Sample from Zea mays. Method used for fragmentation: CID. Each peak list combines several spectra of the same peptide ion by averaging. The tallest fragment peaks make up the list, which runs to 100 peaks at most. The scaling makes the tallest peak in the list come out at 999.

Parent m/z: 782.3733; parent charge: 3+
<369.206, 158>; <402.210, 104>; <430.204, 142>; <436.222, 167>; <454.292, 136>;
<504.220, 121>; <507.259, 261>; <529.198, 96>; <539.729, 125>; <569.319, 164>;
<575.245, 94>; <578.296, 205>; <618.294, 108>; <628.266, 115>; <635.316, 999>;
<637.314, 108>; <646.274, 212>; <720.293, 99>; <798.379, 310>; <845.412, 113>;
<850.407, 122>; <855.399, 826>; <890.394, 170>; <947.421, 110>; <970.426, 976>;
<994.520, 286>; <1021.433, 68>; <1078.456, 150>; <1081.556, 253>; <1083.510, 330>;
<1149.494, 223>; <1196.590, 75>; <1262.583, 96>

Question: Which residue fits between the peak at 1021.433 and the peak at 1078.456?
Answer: The difference is 57.023, which corresponds to glycine (G), residue mass 57.021.

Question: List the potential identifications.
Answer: AMAGVSEPFMGALLDGYGAAGGFR (0.99)

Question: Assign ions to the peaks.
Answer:
- a_5, 402.21
- b_5, 430.20
- y_4, 436.22
- internal PFMGA, 504.22
- y_5, 507.26
- y_6, 578.30
- y_7-NH3, 618.29
- b_7-H2O, 628.27
- y_7, 635.32
- b_7, 646.27
- y_8, 798.38
- y_17²⁺, 850.41
- y_9, 855.40
- b_9, 890.39
- y_10, 970.43
- b_10, 1021.43
- b_11, 1078.46
- y_11, 1083.51
- b_12, 1149.49
- y_12, 1196.59
- b_13, 1262.58

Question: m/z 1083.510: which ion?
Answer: At m/z 1083.510: y_11, corresponding to the last 11 residues (LDGYGAAGGFR), charge 1+.